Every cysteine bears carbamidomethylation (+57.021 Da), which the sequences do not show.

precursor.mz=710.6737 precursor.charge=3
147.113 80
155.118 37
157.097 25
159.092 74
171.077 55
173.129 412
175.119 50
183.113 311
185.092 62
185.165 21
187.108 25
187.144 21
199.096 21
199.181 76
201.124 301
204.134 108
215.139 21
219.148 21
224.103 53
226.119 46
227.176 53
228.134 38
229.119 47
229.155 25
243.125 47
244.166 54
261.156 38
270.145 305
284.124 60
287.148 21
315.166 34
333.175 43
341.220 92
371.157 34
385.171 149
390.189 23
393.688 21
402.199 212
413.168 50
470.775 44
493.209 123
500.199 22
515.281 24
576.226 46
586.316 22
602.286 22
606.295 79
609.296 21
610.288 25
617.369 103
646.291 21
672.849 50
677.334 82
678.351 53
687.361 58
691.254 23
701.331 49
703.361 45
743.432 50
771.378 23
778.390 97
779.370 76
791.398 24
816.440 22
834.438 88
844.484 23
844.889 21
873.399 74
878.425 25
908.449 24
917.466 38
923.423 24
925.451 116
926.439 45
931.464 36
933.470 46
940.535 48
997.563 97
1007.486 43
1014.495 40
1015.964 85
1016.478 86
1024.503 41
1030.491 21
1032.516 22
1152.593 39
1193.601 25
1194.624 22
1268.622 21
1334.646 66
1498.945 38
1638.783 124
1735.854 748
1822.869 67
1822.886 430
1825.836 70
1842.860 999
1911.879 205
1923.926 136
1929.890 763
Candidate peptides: unassigned

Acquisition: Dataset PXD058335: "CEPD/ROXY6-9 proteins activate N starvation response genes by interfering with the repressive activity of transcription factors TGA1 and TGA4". The origin of the sample is Arabidopsis thaliana. Sample conditions: strain: Col-0; material: root; treatment: biotin 150 µM, 1 h; extract: streptavidin pull-down of biotinylated proteins. Proteins were subjected to digestion with trypsin. The measurements were made on Q Exactive HF. Processing: isotope clusters collapsed and converted to charge 1; other peaks left as measured.